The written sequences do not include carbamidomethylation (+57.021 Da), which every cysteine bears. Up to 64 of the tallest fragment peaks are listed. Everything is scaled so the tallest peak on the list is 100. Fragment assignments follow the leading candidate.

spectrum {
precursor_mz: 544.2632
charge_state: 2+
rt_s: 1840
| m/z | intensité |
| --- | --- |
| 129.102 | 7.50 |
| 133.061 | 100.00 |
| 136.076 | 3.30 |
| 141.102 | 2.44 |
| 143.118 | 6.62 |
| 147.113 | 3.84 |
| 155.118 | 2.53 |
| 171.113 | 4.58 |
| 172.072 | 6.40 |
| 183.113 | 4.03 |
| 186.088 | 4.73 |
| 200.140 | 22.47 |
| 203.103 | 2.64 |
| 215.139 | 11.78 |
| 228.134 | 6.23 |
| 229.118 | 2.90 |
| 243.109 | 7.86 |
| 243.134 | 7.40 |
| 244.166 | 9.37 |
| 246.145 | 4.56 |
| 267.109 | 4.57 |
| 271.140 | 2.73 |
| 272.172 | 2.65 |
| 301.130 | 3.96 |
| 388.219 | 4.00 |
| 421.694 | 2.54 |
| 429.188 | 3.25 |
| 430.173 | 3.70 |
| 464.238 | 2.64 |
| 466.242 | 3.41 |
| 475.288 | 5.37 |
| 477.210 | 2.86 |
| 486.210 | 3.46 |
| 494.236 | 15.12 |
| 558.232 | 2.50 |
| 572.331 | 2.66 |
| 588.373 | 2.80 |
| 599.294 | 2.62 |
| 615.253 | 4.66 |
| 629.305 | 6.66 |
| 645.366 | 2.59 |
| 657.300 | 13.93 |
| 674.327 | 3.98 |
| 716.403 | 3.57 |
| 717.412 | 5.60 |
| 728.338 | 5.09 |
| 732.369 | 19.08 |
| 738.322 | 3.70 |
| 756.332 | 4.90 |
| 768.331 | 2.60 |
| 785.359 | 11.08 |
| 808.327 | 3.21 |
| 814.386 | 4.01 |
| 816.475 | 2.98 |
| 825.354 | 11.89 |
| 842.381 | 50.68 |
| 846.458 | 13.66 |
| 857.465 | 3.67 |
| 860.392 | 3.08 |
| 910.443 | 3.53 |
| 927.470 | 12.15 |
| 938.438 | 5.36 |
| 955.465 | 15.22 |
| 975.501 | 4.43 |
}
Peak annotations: 133.061 (y1 +N); 246.145 (y2 +L); 860.392 (y7); 228.134 (b2 +NL); 494.236 (b4 +EH); 657.300 (b5 +Y); 785.359 (b6 +Q); 842.381 (b7 +G); 421.694 (b7++); 955.465 (b8 +L); 229.118 (y2-NH3); 477.210 (b4-NH3); 768.331 (b6-NH3); 825.354 (b7-NH3); 938.438 (b8-NH3); 200.140 (a2); 466.242 (a4); 629.305 (a5); 814.386 (a7); 927.470 (a8); 143.118 (int GL-CO); 171.113 (int GL); 186.088 (int QG); 215.139 (int LE-CO); 243.134 (int LE); 267.109 (int EH); 301.130 (int HY); 429.188 (int HYQ); 430.173 (int EHY); 486.210 (int HYQG); 558.232 (int EHYQ); 136.076 (immonium Y)
Assignment: NLEHYQGLN
P(correct): 99%
Other contenders: -
PTMs: none
Precursor mass error: +2.2 ppm
Matched intensity: 69%
Bond coverage: 6 of 8
Protein match: Tetratricopeptide repeat-like domain-containing protein (SMUL_0760, A0AA86AKB2)
Precursor neutral mass: 1086.512 Da

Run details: Species listed for the study: Sulfurospirillum multivorans and Sulfurospirillum cavolei NBRC 109482. The sample: material: cells; extract: crude extract, short SDS gel cleanup. Digested with trypsin. Instrument: Orbitrap Fusion, HCD.